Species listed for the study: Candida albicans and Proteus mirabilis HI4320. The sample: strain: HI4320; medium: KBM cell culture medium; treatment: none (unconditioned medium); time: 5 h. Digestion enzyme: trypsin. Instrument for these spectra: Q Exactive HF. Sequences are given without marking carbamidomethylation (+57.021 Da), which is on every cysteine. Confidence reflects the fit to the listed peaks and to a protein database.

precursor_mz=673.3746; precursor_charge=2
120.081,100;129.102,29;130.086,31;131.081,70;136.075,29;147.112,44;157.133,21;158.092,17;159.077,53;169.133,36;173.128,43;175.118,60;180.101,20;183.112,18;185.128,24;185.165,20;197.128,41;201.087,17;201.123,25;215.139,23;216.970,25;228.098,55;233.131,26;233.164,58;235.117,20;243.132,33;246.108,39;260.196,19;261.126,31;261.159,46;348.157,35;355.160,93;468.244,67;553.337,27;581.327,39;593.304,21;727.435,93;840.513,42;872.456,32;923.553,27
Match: SASLM(ox)LPEQILK
Chance of being right: 0.99
Competing matches: none
Formula: C59H104N14O19S; Theoretical neutral mass: 1344.7323 Da; Matched intensity: 48%; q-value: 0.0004; Protein's organism: Proteus mirabilis; Neutral mass: 1344.735 Da
Marked peaks:
y1-H2O	129.102
y1-NH3	130.086
a2	131.081
y1	147.112
b2	159.077
b3-H2O	228.098
b3	246.108
y2	260.196
internal-SLM(ox)	348.157
internal-PEQ	355.160
internal-LPEQ	468.244
internal-PEQIL	581.327
y6	727.435
y7	840.513
y8-CH4SO	923.553